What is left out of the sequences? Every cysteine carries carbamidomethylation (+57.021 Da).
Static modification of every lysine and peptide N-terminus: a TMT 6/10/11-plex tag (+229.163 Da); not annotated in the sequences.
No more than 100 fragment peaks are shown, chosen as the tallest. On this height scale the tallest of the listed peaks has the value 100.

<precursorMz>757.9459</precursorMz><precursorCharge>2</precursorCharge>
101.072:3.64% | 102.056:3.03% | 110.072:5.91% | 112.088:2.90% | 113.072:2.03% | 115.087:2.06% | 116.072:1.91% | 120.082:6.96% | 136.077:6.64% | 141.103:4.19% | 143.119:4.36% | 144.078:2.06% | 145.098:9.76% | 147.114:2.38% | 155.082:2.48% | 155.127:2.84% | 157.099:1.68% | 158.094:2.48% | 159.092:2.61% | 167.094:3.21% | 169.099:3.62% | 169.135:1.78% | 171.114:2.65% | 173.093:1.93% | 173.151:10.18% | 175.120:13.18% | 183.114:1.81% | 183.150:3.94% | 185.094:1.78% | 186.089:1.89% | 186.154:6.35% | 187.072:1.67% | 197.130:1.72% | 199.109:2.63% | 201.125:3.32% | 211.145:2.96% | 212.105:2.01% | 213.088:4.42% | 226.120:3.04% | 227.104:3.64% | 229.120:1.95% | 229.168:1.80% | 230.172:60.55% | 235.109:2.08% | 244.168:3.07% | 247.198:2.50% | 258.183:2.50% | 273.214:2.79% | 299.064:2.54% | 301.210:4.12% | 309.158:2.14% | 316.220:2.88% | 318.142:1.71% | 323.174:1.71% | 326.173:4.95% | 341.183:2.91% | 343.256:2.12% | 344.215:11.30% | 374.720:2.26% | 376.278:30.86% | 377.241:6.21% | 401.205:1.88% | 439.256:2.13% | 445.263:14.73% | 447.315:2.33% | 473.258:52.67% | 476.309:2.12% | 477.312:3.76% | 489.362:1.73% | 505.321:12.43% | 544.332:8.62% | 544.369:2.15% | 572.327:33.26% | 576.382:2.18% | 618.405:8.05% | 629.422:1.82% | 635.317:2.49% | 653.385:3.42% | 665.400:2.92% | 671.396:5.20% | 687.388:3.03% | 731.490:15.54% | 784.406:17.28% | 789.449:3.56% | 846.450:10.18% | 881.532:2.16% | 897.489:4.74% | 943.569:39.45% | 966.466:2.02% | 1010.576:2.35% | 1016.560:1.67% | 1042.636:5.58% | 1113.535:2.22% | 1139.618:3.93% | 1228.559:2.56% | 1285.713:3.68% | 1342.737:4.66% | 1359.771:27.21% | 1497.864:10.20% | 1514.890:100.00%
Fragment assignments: 376.278 y1 +K | 505.321 y2 +E | 618.405 y3 +L | 731.490 y4 +I | 943.569 y6 +PD | 1042.636 y7 +V | 344.215 b1 +N | 473.258 b2 +E | 572.327 b3 +V | 784.406 b5 +PD | 897.489 b6 +I | 1010.576 b7 +L | 1139.618 b8 +E | 316.220 a1 | 445.263 a2 | 544.332 a3 | 1514.890 parent | 326.173 int EVP | 439.256 int PDIL | 102.056 E immonium | 230.172 whole tag
ID: NEVPDILEK [99%]
Mods: only the fixed ones
Chemical formula: C62[13C]8H117N13[15N]2O21
Calculated mass: 1513.8758 Da
Error: +1.0 ppm
Share of listed intensity explained: 60%
Precursor neutral mass: 1513.877 Da
Stretches of unproven order: P4-D5

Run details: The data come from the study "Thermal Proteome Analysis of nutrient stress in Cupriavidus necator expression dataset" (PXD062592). Derived from Cupriavidus necator H16. Experimental condition: strain: H16; material: cells. Proteins were subjected to digestion with trypsin. For these measurements the instrument was Q Exactive. Fragment peaks have been charge-reduced to 1+ wherever their charge could be determined.